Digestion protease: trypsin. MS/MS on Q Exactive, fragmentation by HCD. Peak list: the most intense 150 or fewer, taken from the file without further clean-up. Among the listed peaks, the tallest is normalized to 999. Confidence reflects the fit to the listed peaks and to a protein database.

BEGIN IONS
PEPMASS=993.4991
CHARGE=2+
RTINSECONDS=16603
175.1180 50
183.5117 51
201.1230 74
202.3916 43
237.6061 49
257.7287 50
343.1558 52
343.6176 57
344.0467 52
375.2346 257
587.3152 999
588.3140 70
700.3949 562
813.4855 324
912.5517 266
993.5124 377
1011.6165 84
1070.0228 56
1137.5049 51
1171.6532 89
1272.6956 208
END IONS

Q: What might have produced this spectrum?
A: DLNENQTC[Carbamidomethyl]VVILPDSIR
Match probability: 99%

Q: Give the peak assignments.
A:
587.3152 y5
700.3949 y6
813.4855 y7
912.5517 y8
375.2346 y3
1272.6956 y11
1171.6532 y10
1011.6165 y9
201.1230 a2
588.3140 y5 isotope
343.1558 b3
175.1180 y1

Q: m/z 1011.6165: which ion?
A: The identity of the m/z 1011.6165 peak is y9: the last 9 residues (VVILPDSIR), charge 1+.

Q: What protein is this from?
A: Cystathionine beta-synthase (TRIADDRAFT_30632, B3S7J1, Trichoplax adhaerens), residues 331 to 347.